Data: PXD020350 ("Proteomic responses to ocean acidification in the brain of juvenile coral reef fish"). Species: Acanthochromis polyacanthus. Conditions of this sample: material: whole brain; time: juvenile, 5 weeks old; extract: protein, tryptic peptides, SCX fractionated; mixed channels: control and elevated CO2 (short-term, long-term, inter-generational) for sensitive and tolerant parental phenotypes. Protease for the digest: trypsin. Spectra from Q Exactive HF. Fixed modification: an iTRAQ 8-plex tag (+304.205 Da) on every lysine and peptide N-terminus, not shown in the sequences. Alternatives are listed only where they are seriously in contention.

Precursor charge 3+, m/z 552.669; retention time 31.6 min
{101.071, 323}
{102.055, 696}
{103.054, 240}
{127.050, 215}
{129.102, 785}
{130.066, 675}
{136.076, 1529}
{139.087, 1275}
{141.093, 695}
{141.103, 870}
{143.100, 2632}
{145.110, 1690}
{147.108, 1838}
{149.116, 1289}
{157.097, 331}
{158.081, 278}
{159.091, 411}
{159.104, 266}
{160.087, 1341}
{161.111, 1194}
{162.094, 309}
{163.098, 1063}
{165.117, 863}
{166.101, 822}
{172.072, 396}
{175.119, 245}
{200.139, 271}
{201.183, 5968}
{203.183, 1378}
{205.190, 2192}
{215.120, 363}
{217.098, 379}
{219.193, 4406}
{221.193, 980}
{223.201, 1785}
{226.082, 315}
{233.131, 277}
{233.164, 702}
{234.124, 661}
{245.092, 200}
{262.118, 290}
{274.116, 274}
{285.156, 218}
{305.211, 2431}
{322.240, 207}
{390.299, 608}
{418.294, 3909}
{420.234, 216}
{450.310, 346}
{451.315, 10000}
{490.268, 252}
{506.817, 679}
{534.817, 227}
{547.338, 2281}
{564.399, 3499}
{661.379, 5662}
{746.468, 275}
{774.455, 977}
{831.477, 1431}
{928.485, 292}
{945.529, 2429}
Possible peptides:
  LENLGNFIK 99%
Formula: C62[13C]14H126N18[15N]2O20; Matched intensity: 44%; Protein: Calponin (A0A3Q1G356); Protein positions: 93-101; Protein's organism: Acanthochromis polyacanthus; Stretches of unproven order: none
Peaks accounted for: {"immonium E": 102.055, "int. NLG": 285.156, "tag ion": 305.211, "a1": 390.299, "b1": 418.294, "y1": 451.315, "b2": 547.338, "y2": 564.399, "b3": 661.379, "a4": 746.468, "b4": 774.455, "b5": 831.477, "b6-NH3": 928.485, "b6": 945.529}